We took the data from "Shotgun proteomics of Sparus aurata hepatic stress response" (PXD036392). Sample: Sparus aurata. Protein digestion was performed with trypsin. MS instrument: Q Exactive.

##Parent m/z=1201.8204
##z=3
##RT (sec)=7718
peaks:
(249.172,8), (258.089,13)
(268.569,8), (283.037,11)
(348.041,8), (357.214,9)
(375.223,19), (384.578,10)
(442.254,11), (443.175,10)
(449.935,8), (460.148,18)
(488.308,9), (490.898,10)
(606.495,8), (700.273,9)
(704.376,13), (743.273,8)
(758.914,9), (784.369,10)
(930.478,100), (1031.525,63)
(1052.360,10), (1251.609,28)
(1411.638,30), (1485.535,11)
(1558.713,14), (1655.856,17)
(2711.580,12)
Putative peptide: NFDAGWC[Carbamidomethyl]SMGASSNPC[Carbamidomethyl]SDTFC[Carbamidomethyl]GYTPESEIEVK
Probability correct: 0.90
Other contenders: n/a
Molecular formula: C151H219N39O56S4
Theoretical neutral mass: 3602.4371 Da
Share of listed intensity explained: 68%
Backbone bonds with an ion: 8 of 31
Species: Sparus aurata
Order not shown by the fragments: N1-T19, G22-Y23, P25-E26, S27-E28, E30-K32
Ions assigned: internal-PC[Carbamidomethyl] (258.09); y3-H2O (357.21); y3 (375.22); internal-PESE (443.18); internal-PC[Carbamidomethyl]SD (460.15); y4 (488.31); y6 (704.38); y8 (930.48); y9 (1031.53); b9-NH3 (1052.36); y11 (1251.61); y12 (1411.64); y13 (1558.71)